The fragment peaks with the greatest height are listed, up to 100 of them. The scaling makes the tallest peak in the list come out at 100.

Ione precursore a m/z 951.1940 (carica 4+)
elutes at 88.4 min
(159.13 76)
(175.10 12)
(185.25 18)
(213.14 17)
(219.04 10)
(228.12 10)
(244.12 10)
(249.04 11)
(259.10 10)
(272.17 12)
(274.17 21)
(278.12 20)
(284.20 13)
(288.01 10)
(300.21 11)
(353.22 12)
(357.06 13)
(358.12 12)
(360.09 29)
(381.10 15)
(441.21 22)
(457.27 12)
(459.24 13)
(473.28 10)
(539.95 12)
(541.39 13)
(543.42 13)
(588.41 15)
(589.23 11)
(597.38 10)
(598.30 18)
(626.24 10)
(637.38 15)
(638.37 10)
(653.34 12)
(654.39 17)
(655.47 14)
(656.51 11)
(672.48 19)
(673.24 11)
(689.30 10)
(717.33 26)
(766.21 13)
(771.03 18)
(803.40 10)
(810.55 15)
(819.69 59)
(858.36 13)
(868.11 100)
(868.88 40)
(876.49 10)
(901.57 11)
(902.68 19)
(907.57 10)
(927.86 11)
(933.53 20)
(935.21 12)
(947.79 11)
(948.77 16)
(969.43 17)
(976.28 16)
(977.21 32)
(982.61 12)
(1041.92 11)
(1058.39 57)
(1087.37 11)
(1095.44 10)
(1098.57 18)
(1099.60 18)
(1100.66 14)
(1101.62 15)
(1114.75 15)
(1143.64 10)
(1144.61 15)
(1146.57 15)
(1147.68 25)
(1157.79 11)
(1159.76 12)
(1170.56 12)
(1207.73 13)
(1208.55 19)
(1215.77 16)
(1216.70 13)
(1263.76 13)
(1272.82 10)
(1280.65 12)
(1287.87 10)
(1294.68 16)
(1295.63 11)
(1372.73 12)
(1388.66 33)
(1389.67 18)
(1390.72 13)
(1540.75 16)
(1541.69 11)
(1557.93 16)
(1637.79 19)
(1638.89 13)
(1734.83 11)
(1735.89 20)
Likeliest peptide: VLM(+15.99)VEEPSMNLEWLYGC(+57.02)PPPYHTFEEPVYMK 0.99
Monoisotopic mass: 3800.7275 Da | Neutral mass: 3800.747 Da
Marked peaks: 278.12 y_2, 441.21 y_3, 637.38 y_5, 1143.64 y_9, 1280.65 y_10, 1540.75 y_12, 771.03 y_12^2, 1637.79 y_13, 819.69 y_13^2, 1734.83 y_14, 868.11 y_14^2, 1058.39 y_17^2, 1114.75 y_18^2, 1207.73 y_19^2, 213.14 b_2, 360.09 b_3, 459.24 b_4, 588.41 b_5, 717.33 b_6, 1146.57 b_10, 1388.66 b_12, 185.25 a_2, 689.30 a_6, 159.13 W immonium, 1389.67 b_12+i, 1541.69 y_12+i, 1638.89 y_13+i

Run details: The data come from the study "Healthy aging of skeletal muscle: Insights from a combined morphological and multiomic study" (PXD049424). The sample is from Homo sapiens. Digestion enzyme: trypsin. Recorded with HCD fragmentation (instrument: Orbitrap Fusion Lumos). Fragment tolerance: 0.5 m/z.